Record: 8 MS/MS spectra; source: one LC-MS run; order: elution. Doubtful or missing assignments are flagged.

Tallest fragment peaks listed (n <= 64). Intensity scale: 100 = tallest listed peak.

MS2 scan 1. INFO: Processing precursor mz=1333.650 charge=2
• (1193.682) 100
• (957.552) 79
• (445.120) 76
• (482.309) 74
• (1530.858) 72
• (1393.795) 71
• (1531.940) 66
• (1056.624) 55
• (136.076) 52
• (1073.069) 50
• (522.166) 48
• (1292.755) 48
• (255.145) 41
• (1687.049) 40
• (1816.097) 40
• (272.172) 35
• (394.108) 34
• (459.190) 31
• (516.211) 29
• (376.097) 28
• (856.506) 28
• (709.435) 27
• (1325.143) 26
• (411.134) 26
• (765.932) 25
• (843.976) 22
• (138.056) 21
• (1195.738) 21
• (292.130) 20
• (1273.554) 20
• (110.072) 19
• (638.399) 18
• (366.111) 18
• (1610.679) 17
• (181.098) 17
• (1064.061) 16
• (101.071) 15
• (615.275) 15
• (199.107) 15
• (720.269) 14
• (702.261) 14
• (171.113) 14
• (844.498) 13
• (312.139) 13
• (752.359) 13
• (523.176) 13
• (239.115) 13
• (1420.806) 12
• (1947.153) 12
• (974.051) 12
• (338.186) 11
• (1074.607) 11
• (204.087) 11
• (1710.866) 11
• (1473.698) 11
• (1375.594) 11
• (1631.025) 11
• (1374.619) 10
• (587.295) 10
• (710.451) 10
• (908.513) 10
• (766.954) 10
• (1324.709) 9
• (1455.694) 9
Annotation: y2 +PR at 272.172; y4 +PI at 482.309; y6 +GV at 638.399; y7 +A at 709.435; y8 +F at 856.506; y9 +T at 957.552; y10 +V at 1056.624; y11 +H at 1193.682; y12 +V at 1292.755; y13 +T at 1393.795; y14 +H at 1530.858; y14 2+ at 765.932; y16 2+ +GV at 843.976; y20 2+ at 1073.069; b3 +C(pyrocam)SY at 394.108; b4 +Q at 522.166; b6 +PT at 720.269; b14 at 1610.679; y2-NH3 at 255.145; y20-H2O 2+ at 1064.061; b3-H2O at 376.097; b6-H2O at 702.261; a3 at 366.111; p-NH3 2+ at 1325.143; internal PT-CO at 171.113; internal PT-H2O at 181.098; internal PT at 199.107; internal HT at 239.115; internal YQ at 292.130; internal PTME at 459.190; internal PTMEG at 516.211; imm Q at 101.071; imm H at 110.072; imm Y at 136.076
Rank 1: C(pyrocam)SYQPTMEGVHTVHVTFAGVPIPR (70%)

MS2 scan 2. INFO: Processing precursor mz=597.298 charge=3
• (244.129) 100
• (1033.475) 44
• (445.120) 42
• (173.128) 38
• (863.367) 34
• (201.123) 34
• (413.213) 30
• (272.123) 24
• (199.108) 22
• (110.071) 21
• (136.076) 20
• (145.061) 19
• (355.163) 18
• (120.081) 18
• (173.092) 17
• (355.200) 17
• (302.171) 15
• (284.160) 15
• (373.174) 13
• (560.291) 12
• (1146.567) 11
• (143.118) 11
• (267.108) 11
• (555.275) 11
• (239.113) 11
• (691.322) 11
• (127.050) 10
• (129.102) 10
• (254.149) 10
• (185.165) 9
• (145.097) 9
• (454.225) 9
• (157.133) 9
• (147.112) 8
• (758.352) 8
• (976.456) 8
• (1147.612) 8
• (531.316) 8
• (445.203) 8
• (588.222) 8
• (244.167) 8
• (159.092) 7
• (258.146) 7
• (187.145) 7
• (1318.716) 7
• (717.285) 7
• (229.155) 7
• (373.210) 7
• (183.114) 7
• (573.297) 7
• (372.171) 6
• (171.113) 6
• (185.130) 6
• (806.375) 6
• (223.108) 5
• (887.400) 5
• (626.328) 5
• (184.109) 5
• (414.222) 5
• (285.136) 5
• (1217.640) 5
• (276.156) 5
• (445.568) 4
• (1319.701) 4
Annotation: y1 +K at 147.112; y2 +E at 276.156; y3 +H at 413.213; y4 +F at 560.291; y5 +M at 691.322; y7 +GD at 863.367; y8 +I at 976.456; y9 +G at 1033.475; y10 +I at 1146.567; b2 +(cam)-DV at 272.123; b3 +T at 373.174; b5 +VT at 573.297; y1-H2O at 129.102; y2-H2O at 258.146; b3-H2O at 355.163; b4-H2O at 454.225; b5-H2O at 555.275; a1 at 145.061; a2 at 244.129; internal IG-CO at 143.118; internal TA-CO at 145.097; internal AI-CO at 157.133; internal IG at 171.113; internal TA at 173.092; internal VT-CO at 173.128; internal VT-H2O at 183.114; internal AI at 185.130; internal VT at 201.123; internal HE-CO at 239.113; internal HE at 267.108; internal TVT-H2O at 284.160; internal FH at 285.136; internal TVT at 302.171; internal TVTA at 373.210; imm H at 110.071; imm F at 120.081
Rank 1: (cam)-DVTVTAIGIGDMFHEK (70%)

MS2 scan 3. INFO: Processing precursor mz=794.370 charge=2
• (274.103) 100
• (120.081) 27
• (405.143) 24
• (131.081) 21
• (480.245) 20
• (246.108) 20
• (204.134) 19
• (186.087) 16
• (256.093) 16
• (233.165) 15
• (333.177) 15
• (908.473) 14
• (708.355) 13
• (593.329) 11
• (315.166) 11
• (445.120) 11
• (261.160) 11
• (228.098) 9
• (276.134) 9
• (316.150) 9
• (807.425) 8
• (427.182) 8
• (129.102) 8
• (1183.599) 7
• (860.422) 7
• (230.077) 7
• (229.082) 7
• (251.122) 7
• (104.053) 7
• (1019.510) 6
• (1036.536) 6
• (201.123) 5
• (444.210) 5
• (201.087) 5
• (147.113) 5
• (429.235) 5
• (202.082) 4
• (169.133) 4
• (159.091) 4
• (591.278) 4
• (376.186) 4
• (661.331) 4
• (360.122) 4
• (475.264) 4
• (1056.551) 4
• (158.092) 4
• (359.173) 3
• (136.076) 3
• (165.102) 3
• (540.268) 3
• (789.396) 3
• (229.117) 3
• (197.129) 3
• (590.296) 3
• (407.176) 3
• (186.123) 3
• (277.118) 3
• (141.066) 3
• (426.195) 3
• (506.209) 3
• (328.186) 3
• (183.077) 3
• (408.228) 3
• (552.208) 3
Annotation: y1 +K at 147.113; y2 +G at 204.134; y3 +E at 333.177; y4 +F at 480.245; y5 +L at 593.329; y6 +D at 708.355; y7 +V at 807.425; y8 +T at 908.473; y9 +Q at 1036.536; y10 +F at 1183.599; b2 +(cam)-TD at 274.103; b3 +M at 405.143; b4 +F at 552.208; y1-H2O at 129.102; y2-H2O at 186.123; y3-H2O at 315.166; y3-NH3 at 316.150; y9-NH3 at 1019.510; b2-H2O at 256.093; a1 at 131.081; a2 at 246.108; internal TV at 201.123; internal DL at 229.117; internal LF-CO at 233.165; internal LF at 261.160; internal FQ at 276.134; internal FE at 277.118; internal VDL at 328.186; internal DLF at 376.186; internal MFQ at 407.176; internal TVDL at 429.235; internal QTVD at 444.210; imm M at 104.053; imm F at 120.081
Rank 1: (cam)-TDMFQTVDLFEGK (75%)

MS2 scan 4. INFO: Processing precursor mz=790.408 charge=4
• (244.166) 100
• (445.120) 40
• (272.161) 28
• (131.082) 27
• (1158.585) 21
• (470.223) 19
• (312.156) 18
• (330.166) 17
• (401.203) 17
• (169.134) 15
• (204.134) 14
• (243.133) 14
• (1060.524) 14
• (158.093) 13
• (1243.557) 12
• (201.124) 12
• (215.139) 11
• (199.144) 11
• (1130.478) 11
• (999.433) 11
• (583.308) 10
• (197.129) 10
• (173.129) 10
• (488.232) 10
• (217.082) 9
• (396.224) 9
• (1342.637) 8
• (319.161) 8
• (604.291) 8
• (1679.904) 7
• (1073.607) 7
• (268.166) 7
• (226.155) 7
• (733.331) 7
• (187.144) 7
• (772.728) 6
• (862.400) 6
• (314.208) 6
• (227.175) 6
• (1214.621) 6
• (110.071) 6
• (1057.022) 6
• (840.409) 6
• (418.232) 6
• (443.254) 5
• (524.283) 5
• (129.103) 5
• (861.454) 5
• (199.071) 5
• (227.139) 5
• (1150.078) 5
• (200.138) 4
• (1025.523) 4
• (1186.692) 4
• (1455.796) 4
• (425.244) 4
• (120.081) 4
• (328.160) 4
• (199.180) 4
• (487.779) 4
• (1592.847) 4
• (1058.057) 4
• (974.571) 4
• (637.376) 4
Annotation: y2 +GK at 204.134; y3 +D at 319.161; y4 +V at 418.232; y6 +GE at 604.291; y7 +E at 733.331; y9 +HE at 999.433; y10 +M at 1130.478; y11 +I at 1243.557; y12 +V at 1342.637; y15 2+ +SHL at 840.409; y19 2+ at 1060.524; y21 2+ +PV at 1158.585; y21 3+ at 772.728; b2 +(cam)-TI at 272.161; b3 +E at 401.203; b4 +S at 488.232; y1-H2O at 129.103; y21-NH3 2+ at 1150.078; b4-H2O at 470.223; b5-H2O at 583.308; a1 at 131.082; a2 at 244.166; internal PV-CO at 169.134; internal SI-CO at 173.129; internal PV at 197.129; internal ES-H2O at 199.071; internal IL-CO at 199.180; internal SI at 201.124; internal IE-CO at 215.139; internal ES at 217.082; internal IL at 227.175; internal IE at 243.133; internal PVA at 268.166; internal IES-H2O at 312.156; internal SIL at 314.208; internal AQQ at 328.160; internal IES at 330.166; internal PVAQ at 396.224; internal PVAQQ at 524.283; imm H at 110.071
Rank 1: (cam)-TIESILEPVAQQISHLVIMHEEGEVDGK (65%); else TIE(cam)SILEPVAQQISHLVIMHEEGEVDGK (5%)
Localization is not certain.

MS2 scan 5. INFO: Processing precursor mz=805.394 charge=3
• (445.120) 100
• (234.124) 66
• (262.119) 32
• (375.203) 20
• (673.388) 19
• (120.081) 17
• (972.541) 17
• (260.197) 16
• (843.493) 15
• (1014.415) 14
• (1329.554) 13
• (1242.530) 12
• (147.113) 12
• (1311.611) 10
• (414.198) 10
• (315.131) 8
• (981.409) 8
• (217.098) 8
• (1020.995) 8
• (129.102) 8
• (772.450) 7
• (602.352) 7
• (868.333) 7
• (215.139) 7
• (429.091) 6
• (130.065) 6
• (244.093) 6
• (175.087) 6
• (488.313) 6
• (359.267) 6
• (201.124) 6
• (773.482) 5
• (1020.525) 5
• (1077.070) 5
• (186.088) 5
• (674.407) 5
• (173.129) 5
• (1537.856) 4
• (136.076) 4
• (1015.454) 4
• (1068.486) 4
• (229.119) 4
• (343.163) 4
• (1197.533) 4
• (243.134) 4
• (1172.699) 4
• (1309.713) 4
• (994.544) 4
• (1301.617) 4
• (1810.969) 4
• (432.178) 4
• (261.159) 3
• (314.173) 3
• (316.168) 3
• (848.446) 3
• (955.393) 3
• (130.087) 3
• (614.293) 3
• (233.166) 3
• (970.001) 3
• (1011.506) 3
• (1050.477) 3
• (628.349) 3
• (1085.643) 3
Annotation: y1 +K at 147.113; y2 +L at 260.197; y3 +V at 359.267; y4 +E at 488.313; y5 +N at 602.352; y6 +A at 673.388; y7 +V at 772.450; y8 +A at 843.493; y9 +E at 972.541; b2 +NF at 262.119; b3 +L at 375.203; b9 at 1014.415; b11 +LD at 1242.530; b12 +S at 1329.554; y1-H2O at 129.102; y1-NH3 at 130.087; a2 at 234.124; internal SI-CO at 173.129; internal AN at 186.088; internal SI at 201.124; internal LT at 215.139; internal DL at 229.119; internal FL-CO at 233.166; internal IE at 243.134; internal NE at 244.093; internal FL at 261.159; internal IEA at 314.173; internal ANE at 315.131; internal NEV at 343.163; internal VANE at 414.198; imm F at 120.081
Rank 1: NFLTQDSADLDSIEAVANEVLK + a sodium ion in place of a proton (+21.982 Da) (site open) (90%)
From protein: Laminin subunit beta-1 (LAMB1, P07942)

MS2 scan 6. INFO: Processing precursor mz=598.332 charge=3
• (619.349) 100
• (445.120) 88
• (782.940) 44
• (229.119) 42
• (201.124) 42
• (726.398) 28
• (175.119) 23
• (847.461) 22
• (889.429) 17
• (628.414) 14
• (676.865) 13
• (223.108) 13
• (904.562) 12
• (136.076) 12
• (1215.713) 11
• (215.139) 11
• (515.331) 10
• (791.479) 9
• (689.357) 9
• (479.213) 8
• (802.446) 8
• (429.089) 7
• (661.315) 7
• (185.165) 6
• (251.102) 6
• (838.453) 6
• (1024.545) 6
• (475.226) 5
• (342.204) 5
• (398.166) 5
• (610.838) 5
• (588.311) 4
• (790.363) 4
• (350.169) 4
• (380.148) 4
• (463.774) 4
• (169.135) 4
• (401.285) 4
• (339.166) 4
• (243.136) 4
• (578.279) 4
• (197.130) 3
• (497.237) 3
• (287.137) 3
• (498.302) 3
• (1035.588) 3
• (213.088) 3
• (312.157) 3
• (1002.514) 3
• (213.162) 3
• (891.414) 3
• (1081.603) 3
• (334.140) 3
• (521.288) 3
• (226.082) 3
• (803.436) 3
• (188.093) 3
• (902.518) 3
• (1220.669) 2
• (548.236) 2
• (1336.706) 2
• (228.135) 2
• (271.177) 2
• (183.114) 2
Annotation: y1 +R at 175.119; y3 +LL at 401.285; y4 +N at 515.331; y5 +L at 628.414; y6 +Y at 791.479; y7 +I at 904.562; y8 2+ +D(na) at 521.288; y10 2+ +PV at 619.349; y11 2+ +D at 676.865; y12 2+ +V at 726.398; y13 2+ +I at 782.940; y14 2+ +E at 847.461; b2 +VE at 229.119; b3 +I at 342.204; b8 at 889.429; b9 +I at 1002.514; y2-NH3 at 271.177; y4-NH3 at 498.302; y8-NH3 at 1024.545; y10-NH3 at 1220.669; y10-NH3 2+ at 610.838; y14-H2O 2+ at 838.453; a2 at 201.124; internal PV-CO at 169.135; internal IV-CO at 185.165; internal PV at 197.130; internal DP at 213.088; internal IV at 213.162; internal EI-CO at 215.139; internal LN at 228.135; internal EI at 243.136; internal D(na)I at 251.102; internal VDP at 312.157; internal PVD(na) at 334.140; internal VD(na)I at 350.169; imm Y at 136.076
Rank 1: VEIVDPVDIYLNLLR with a sodium ion in place of a proton (+21.982 Da) (unlocalised) (90%)
From protein: Phosphoglucomutase-like protein 5 (PGM5, Q15124)

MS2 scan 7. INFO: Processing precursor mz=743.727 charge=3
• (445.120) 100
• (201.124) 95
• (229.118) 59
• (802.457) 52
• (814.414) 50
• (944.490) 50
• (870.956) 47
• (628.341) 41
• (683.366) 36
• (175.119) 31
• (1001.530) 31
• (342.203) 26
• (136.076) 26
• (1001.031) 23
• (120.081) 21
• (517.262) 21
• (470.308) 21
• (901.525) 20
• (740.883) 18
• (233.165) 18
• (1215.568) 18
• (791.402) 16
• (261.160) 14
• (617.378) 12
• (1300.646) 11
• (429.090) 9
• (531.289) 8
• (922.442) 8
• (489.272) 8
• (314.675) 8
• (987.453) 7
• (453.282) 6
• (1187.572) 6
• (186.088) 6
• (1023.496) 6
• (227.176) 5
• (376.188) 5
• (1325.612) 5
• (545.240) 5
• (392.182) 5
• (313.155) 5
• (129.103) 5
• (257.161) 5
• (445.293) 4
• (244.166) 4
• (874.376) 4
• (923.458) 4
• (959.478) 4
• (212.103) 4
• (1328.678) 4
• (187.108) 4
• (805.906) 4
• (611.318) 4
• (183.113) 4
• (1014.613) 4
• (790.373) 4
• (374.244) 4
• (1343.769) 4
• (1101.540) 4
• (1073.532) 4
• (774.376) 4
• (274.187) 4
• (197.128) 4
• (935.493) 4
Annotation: y1 +R at 175.119; y2 +V at 274.187; y4 +PV at 470.308; y5 +F at 617.378; y7 +GQ at 802.457; y8 +V at 901.525; y9 +L at 1014.613; y14 2+ at 740.883; y15 2+ +F at 814.414; y16 2+ +L at 870.956; y17 2+ +F at 944.490; y18 2+ +L at 1001.031; b2 +DI at 229.118; b3 +L at 342.203; b4 +F at 489.272; b11 at 1215.568; y2-NH3 at 257.161; y4-NH3 at 453.282; y15-NH3 2+ at 805.906; y17-H2O 2+ at 935.493; a2 at 201.124; a11 at 1187.572; internal AN at 186.088; internal PV at 197.128; internal IL at 227.176; internal LF-CO at 233.165; internal LF at 261.160; internal ILF at 374.244; internal FLFD(na) at 545.240; imm F at 120.081; y18 2+ isotope at 1001.530
Rank 1: DILFLFDGSANLVGQFPVVR + a sodium ion in place of a proton (+21.982 Da) (site open) (90%)
From protein: Collagen alpha-3(VI) chain (COL6A3, P12111)

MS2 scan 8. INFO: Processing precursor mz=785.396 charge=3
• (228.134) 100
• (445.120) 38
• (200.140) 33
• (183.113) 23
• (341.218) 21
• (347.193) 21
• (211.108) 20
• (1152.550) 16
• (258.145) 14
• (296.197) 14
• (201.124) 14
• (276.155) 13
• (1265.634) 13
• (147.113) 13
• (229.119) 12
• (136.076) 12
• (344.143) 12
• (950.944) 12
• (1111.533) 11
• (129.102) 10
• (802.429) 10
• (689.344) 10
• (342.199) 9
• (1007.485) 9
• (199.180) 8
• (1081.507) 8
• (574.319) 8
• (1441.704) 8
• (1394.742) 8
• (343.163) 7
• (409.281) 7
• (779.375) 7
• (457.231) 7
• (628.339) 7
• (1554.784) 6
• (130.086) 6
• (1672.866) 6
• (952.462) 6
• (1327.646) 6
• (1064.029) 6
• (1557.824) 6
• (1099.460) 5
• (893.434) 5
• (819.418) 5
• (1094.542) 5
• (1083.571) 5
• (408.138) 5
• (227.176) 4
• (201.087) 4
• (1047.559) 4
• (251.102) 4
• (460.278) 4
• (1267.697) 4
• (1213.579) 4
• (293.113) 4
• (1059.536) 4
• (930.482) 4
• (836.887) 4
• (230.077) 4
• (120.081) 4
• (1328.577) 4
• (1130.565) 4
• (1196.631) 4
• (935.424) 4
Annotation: y1 +K at 147.113; y2 +E at 276.155; y3 +A at 347.193; y4 +I at 460.278; y5 +N at 574.319; y6 +D at 689.344; y7 +L at 802.429; y8 +Q at 930.482; y9 +E(na) at 1081.507; y10 +A at 1152.550; y11 +L at 1265.634; y13 2+ +YE at 779.375; y14 2+ +D at 836.887; y15 2+ +L at 893.434; y16 2+ +D at 950.944; y17 2+ +L at 1007.485; y18 2+ +L at 1064.029; b2 +LN at 228.134; b3 +L at 341.218; y1-H2O at 129.102; y1-NH3 at 130.086; y2-H2O at 258.145; y8-NH3 2+ at 457.231; b2-NH3 at 211.108; a2 at 200.140; internal LL-CO at 199.180; internal AE at 201.087; internal LD-CO at 201.124; internal LL at 227.176; internal LD at 229.119; internal DN at 230.077; internal YE at 293.113; internal LDN at 343.163; internal DLD at 344.143; internal DYE at 408.138; imm Y at 136.076
Rank 1: LNLLDLDYELAEQLDNIAEK and a sodium ion in place of a proton (+21.982 Da), position not fixed by the fragments (90%)
From protein: Collagen alpha-3(VI) chain (COL6A3, P12111)

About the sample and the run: The sample is from Homo sapiens. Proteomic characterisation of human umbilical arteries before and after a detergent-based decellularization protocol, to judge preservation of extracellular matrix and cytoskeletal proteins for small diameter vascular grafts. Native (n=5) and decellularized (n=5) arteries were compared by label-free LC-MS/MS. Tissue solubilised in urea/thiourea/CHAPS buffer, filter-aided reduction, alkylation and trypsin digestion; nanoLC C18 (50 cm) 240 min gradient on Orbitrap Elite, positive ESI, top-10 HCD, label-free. Experimental condition: material: umbilical artery; treatment: native (not decellularized). Cleavage enzyme: trypsin. Acquired with HCD fragmentation.